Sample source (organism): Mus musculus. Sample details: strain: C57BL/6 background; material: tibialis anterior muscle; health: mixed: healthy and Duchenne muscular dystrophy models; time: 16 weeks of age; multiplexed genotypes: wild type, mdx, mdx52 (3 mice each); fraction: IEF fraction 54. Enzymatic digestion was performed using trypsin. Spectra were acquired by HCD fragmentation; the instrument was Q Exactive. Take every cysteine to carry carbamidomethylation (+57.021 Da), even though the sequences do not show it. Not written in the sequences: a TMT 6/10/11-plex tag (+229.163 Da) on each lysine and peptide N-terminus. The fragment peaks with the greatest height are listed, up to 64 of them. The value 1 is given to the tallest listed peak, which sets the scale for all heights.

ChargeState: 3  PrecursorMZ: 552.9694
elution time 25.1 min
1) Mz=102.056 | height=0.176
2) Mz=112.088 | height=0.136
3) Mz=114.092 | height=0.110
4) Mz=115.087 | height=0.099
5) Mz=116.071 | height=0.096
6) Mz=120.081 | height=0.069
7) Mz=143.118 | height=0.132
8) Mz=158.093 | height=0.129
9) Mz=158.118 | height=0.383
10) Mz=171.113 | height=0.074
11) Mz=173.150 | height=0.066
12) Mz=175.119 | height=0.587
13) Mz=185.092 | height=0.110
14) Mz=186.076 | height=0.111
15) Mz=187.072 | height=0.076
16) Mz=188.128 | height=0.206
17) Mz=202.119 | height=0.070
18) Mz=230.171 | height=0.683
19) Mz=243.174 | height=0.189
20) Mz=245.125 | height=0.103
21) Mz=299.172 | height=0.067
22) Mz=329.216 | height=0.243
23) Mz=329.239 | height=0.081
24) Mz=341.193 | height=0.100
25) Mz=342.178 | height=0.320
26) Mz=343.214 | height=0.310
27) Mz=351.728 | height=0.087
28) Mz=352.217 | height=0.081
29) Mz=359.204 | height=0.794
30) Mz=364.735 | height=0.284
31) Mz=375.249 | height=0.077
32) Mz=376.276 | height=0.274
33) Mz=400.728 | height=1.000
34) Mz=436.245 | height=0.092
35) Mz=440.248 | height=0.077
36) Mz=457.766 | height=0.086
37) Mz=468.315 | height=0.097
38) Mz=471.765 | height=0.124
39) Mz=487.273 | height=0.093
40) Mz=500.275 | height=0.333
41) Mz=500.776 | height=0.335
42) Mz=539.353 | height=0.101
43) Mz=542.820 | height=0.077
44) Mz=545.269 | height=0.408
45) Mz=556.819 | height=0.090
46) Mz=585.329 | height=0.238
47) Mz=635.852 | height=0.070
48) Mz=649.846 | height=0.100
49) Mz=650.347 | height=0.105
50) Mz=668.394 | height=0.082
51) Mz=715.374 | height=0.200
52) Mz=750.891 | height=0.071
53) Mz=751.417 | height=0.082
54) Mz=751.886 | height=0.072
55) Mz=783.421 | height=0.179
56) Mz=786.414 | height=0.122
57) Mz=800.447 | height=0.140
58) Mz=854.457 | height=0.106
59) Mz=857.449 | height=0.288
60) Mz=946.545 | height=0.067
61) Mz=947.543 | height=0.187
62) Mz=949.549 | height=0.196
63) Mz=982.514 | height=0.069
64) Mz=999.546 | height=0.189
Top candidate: VRAEN[Deamidated]AAGIGEPSR
Confidence in the match: 0.99
Formula: C66[13C]4H118N21[15N]O24 | Theoretical neutral mass: 1655.8794 Da | Error: +4.2 ppm | Share of listed intensity explained: 72% | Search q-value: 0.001 | Source protein: Titin (Ttn, A2ASS6) | Residues: 16443-16456 | Organism: Mus musculus | Precursor neutral mass: 1655.886 Da | Residues the ladder does not order: A3-E4, P12-S13
Explained peaks:
  102.056 Imm-E
  112.088 Imm-R-NH3
  143.118 int. GI-CO
  158.093 y1-NH3
  171.113 int. GI
  175.119 y1
  185.092 int. PS
  187.072 int. N[Deamidated]A
  230.171 intact tag
  243.174 b2++
  245.125 y2-NH3
  299.172 int. AGIG
  329.239 b1
  341.193 y3-H2O
  342.178 y3-NH3
  343.214 b4++
  359.204 y3
  400.728 b5++
  436.245 b6++
  468.315 b2-NH3
  471.765 b7++
  500.275 b8++
  500.776 b8++ isotope
  539.353 b3-NH3
  545.269 y5
  556.819 b9++
  585.329 b10++
  649.846 b11++
  650.347 b11++ isotope
  668.394 b4-NH3
  715.374 y7
  783.421 b5-NH3
  786.414 y8
  800.447 b5
  854.457 b6-NH3
  857.449 y9
  982.514 b8-NH3
  999.546 b8